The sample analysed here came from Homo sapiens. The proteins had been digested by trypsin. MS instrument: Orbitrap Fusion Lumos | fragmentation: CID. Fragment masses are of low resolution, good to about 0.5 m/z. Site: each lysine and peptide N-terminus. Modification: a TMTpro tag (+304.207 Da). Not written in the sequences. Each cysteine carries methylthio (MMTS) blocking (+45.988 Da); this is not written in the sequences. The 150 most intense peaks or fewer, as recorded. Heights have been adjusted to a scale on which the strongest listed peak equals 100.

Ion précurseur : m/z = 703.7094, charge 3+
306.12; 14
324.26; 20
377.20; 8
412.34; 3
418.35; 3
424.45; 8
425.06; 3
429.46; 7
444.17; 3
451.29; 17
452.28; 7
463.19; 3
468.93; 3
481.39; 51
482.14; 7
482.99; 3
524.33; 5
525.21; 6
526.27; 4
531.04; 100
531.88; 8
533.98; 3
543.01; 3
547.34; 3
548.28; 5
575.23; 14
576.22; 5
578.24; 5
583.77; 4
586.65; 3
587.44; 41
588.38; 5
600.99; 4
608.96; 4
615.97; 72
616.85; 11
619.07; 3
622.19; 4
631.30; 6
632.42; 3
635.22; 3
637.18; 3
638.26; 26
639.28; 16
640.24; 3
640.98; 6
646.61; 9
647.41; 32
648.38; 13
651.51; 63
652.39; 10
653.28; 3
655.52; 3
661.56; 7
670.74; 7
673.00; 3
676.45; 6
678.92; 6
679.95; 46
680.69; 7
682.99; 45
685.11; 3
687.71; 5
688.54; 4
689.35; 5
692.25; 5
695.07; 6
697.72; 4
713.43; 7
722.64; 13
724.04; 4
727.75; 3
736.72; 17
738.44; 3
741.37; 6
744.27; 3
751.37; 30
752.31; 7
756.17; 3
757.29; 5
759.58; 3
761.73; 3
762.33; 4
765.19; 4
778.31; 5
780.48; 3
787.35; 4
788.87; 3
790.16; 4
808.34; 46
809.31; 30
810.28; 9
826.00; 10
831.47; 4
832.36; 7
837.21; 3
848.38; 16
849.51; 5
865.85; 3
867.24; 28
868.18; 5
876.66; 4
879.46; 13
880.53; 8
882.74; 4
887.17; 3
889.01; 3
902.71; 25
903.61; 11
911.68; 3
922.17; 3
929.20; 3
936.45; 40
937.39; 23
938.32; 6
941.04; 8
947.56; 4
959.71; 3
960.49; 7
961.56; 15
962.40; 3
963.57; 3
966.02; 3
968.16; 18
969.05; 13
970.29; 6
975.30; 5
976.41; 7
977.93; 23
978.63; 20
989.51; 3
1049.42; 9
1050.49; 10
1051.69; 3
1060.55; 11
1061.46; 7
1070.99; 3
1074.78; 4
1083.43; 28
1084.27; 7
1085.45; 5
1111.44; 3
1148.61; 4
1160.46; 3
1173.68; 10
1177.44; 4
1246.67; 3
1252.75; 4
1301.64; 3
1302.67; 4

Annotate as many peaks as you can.
306.12 y2, 377.20 y3, 463.19 b2, 481.39 b7 2+, 531.04 b8 2+, 575.23 y11 2+, 587.44 b9 2+, 615.97 b10 2+, 638.26 y5, 651.51 b11 2+, 679.95 b12 2+, 736.72 b13 2+, 751.37 y6, 752.31 y6 M+1, 808.34 y7, 809.31 y7 M+1, 848.38 b6, 849.51 b6 M+1, 867.24 b15 2+, 879.46 y8, 880.53 y8 M+1, 902.71 b16 2+, 936.45 y9, 937.39 y9 M+1, 961.56 b7, 962.40 b7 M+1, 968.16 b17 2+, 1049.42 y10, 1060.55 b8, 1061.46 b8 M+1, 1148.61 y11, 1173.68 b9, 1301.64 b11

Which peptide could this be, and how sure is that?
1) TGDAAQIVIGAGINM(+15.99)AMR [0.99]

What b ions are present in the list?
b2, b6, b7, b8, b9, b10, b11, b12, b13, b15, b16 and b17.

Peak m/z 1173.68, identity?
The peak at m/z 1173.68 is the ion b9, which here means the first 9 residues (TGDAAQIVI), charge 1+.

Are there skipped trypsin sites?
No missed cleavages.

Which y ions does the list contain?
y2, y3, y5, y6, y7, y8, y9, y10 and y11.